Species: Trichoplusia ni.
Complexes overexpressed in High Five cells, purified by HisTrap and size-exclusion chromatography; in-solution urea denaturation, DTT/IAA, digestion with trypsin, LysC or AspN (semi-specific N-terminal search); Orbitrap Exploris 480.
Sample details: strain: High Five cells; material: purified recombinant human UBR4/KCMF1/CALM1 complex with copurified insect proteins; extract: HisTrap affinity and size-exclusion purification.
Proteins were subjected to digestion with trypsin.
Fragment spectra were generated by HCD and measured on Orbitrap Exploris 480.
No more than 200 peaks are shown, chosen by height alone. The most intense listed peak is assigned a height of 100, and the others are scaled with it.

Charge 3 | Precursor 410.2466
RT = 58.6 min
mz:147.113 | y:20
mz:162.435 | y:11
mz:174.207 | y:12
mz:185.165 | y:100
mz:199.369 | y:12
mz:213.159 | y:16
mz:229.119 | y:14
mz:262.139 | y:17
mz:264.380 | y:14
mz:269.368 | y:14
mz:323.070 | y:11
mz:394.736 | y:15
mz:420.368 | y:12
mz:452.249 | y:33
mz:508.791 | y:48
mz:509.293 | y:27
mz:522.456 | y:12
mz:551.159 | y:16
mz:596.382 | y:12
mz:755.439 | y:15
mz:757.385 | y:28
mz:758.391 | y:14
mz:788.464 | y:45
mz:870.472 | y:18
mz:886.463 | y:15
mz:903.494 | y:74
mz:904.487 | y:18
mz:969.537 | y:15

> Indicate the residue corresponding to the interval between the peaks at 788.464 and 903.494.
The spacing comes out at 115.030. That corresponds to aspartate (D), residue mass 115.027.

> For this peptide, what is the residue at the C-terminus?
Lysine (K).

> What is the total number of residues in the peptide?
The peptide has 11 residues.

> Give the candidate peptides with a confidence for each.
#1 IVIDTLRGVDK - 99%

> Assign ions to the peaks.
y1 147.11
a2 185.17
b2 213.16
ID internal 229.12
y2 262.14
y7++ 394.74
y8++ 452.25
y9++ 508.79
y9++ M+1 509.29
y7 788.46
y8-NH3 886.46
y8 903.49

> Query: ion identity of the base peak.
At m/z 185.165: a2, corresponding to the first 2 residues (IV), charge 1+, minus CO.

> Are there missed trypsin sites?
1 missed: after R7.

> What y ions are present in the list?
y1, y2, y7, y8 and y9.